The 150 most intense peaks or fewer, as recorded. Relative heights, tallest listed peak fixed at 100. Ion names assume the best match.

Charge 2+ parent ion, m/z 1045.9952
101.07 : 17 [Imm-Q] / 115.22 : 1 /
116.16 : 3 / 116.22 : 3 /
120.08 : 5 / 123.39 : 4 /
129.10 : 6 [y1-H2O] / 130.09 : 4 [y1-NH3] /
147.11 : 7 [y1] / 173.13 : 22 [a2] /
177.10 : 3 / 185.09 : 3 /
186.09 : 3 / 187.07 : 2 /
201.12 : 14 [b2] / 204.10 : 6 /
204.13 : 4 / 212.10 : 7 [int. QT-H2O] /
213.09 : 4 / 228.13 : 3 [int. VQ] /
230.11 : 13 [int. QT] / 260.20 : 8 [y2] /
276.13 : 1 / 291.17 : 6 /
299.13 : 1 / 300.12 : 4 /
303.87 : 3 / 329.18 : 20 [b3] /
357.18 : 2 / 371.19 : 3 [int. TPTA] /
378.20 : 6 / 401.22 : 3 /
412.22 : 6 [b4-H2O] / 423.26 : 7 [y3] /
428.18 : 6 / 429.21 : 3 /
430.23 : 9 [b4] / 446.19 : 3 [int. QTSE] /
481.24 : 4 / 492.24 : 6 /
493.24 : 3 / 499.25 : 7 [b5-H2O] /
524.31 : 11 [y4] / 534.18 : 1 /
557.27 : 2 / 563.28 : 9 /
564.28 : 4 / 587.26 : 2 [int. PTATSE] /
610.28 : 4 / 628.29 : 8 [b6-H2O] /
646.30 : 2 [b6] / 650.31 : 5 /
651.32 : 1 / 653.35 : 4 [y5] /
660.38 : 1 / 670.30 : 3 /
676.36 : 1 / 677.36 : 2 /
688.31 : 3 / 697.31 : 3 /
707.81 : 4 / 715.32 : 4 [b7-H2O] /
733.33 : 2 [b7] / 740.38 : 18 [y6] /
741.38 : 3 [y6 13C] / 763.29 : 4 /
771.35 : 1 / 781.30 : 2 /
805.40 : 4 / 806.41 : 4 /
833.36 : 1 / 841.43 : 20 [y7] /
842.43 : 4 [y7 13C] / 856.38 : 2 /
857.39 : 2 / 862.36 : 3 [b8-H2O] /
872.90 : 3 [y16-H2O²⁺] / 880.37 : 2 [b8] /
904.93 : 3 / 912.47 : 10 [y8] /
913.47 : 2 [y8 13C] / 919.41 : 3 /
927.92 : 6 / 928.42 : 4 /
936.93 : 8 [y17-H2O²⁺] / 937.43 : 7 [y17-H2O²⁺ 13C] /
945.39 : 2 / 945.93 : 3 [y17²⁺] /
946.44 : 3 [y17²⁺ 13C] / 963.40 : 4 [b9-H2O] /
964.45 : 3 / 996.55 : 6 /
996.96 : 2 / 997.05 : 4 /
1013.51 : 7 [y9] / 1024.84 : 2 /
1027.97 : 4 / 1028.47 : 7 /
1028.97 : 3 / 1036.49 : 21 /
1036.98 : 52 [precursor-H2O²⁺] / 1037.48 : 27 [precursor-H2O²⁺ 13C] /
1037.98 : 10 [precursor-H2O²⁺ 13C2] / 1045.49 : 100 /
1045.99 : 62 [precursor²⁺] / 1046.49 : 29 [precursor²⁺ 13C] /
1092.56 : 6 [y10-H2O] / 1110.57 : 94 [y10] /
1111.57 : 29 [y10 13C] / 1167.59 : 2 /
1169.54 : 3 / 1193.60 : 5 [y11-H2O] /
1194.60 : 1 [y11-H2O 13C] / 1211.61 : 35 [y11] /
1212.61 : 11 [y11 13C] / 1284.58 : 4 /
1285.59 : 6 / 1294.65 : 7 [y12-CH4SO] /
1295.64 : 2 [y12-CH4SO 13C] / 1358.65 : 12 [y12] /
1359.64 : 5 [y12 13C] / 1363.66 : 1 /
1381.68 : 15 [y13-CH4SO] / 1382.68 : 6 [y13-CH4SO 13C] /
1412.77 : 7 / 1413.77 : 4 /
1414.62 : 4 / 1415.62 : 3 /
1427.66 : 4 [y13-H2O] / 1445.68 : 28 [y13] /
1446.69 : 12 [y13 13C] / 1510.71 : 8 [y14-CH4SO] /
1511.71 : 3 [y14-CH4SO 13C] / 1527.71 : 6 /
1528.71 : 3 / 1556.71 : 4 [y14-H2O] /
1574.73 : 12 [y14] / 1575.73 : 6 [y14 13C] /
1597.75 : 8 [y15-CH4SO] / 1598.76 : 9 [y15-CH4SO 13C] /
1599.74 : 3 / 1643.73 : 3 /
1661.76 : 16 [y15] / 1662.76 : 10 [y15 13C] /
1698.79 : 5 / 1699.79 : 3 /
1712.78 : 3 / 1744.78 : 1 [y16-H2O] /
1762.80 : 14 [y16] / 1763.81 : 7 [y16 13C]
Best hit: TVQTSESM[Oxidation]TPTATSETYLK (confidence 99%)
Precursor error: +1.6 ppm
Bonds covered: 17 of 18
From protein: AFG1-like ATPase (AFG1L, Q8WV93)

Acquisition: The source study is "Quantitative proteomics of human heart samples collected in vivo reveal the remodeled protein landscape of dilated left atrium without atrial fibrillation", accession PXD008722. organism=Homo sapiens. Sample details: material: right atrium biopsy; clinical group: mitral valve regurgitation; fraction: 1. The proteins underwent trypsin digestion. The instrument was Q Exactive, and the fragmentation method was HCD.